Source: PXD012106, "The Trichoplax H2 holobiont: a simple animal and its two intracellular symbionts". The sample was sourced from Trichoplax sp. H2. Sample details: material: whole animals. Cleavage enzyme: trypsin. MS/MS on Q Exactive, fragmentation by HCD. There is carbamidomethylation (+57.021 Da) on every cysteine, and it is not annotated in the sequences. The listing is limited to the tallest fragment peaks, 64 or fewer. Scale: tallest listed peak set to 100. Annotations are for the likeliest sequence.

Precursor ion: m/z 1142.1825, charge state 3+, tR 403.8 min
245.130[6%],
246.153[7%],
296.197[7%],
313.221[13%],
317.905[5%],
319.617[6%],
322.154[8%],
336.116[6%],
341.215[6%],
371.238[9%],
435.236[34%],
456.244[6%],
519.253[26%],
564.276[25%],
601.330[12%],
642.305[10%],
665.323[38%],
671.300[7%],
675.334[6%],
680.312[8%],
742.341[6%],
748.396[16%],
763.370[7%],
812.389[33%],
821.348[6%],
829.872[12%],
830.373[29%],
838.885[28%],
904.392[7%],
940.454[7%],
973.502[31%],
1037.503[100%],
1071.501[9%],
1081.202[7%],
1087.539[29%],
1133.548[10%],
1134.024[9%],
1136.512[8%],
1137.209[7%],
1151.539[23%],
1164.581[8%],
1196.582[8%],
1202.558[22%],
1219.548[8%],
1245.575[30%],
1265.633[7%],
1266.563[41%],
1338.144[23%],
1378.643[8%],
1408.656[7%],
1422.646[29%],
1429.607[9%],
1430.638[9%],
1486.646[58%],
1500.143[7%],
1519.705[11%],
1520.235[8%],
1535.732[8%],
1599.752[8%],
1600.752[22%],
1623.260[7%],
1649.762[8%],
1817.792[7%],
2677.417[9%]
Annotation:
322.154: y2 +M(ox)R
435.236: y3 +L
564.276: y4 +E
665.323: y5 +T
812.389: y6 +F
940.454: y7 +Q
1037.503: y8 +P
519.253: y8++
1151.539: y9 +N
1266.563: y10 +D
1429.607: y11 +Y
1486.646: y12 +G
1599.752: y13 +L
1817.792: y15 +SM
1134.024: y19++
341.215: b4
456.244: b5 +D
642.305: b7 +AD
1071.501: b10 +KDW
1245.575: b12 +SS
680.312: b13++ +N
371.238: y3-CH4SO
601.330: y5-CH4SO
748.396: y6-CH4SO
973.502: y8-CH4SO
1087.539: y9-CH4SO
1133.548: y9-H2O
1535.732: y13-CH4SO
671.300: b13-H2O++
838.885: b16-H2O++
904.392: b17-H2O++
1422.646: b26-NH3++
313.221: a4
1136.512: p-NH3+++
245.130: int ML
336.116: int GYD
Ranking:
1. VGAIDADKDWSSNFTSMLGYDNPQFTELM(ox)R (prob. 0.99)
Mods: oxidation on M29 | Share of listed intensity explained: 72% | Cleavages seen: 20 of 29 | Order not shown by the fragments: V1-I4, A6-D7, K8-W10, F14-T15, S16-M17, M29-R30